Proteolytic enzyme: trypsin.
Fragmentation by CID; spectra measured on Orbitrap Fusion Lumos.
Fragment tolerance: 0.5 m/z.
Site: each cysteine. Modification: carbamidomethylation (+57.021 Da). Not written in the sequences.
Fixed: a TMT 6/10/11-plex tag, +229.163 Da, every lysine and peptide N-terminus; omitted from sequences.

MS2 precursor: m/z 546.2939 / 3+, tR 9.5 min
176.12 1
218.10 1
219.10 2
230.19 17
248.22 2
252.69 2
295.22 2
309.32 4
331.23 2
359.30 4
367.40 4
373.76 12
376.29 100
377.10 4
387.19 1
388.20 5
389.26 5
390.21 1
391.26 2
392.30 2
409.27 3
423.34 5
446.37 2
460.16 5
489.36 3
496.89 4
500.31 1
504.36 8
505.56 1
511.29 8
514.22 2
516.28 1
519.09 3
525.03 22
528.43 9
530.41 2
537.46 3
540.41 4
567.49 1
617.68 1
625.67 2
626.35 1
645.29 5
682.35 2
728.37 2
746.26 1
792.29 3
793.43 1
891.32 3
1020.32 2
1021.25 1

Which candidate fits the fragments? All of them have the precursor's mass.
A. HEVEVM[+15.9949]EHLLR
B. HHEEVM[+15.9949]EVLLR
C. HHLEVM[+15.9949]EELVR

Answer: C
Matched b and y ions by option: 2 for A, 5 for B and 19 for C.

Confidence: 0.99
Explained peaks:
- 373.76: b4(2+)
- 504.36: b2
- 423.34: b5(2+)
- 645.29: y5
- 309.32: b3(2+)
- 496.89: b6(2+)
- 540.41: p-18(3+)
- 891.32: y7
- 792.29: y6
- 682.35: b9(2+)
- 446.37: y7(2+)
- 252.69: b2(2+)
- 625.67: b8(2+)
- 793.43: y6+i
- 505.56: b2+i